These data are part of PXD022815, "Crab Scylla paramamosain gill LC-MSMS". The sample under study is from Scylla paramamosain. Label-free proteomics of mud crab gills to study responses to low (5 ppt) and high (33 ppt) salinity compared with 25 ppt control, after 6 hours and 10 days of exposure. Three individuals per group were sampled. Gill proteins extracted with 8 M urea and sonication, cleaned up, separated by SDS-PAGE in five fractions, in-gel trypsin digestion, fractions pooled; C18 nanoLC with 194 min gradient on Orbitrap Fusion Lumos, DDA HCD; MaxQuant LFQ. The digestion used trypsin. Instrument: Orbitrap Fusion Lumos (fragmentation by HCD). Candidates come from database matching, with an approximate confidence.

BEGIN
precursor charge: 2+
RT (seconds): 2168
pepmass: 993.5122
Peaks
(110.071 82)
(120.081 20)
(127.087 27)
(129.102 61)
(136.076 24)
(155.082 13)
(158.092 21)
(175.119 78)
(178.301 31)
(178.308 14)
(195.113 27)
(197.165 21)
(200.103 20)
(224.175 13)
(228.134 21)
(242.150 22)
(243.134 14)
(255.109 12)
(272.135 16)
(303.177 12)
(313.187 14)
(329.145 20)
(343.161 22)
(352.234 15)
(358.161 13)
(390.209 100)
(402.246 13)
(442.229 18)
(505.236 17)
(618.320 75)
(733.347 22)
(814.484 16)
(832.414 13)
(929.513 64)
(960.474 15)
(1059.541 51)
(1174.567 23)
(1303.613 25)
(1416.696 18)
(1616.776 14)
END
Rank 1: KLQAELEDVQVDIDTNR
Confidence: 99%
Could also be: none
Chemical formula: C83H140N24O32
Calculated mass: 1985.0065 Da
Mass error: +1.7 ppm
Matched intensity: 61%
Backbone bonds with an ion: 12 of 16
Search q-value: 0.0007
Protein: Myosin motor domain-containing protein (O3P69_018921, A0AAW0SHC1)
Position in protein: 1084-1100
Organism: Scylla paramamosain
Measured neutral mass: 1985.010 Da
Annotation: 390.209 = y3; 175.119 = y1; 618.320 = y5; 1059.541 = y9; 1303.613 = y11; 1174.567 = y10; 733.347 = y6; 343.161 = int. DVQ; 242.150 = int. LQ; 228.134 = int. VQ; 158.092 = y1-NH3; 329.145 = int. QAE; 200.103 = int. QA; 1416.696 = y12; 442.229 = int. LQAE; 505.236 = y4; 272.135 = y2-NH3; 352.234 = b3-H2O; 960.474 = y8; 313.187 = int. LQA; 1616.776 = y14; 243.134 = int. EL; 358.161 = int. LED; 832.414 = y7; 224.175 = b2-H2O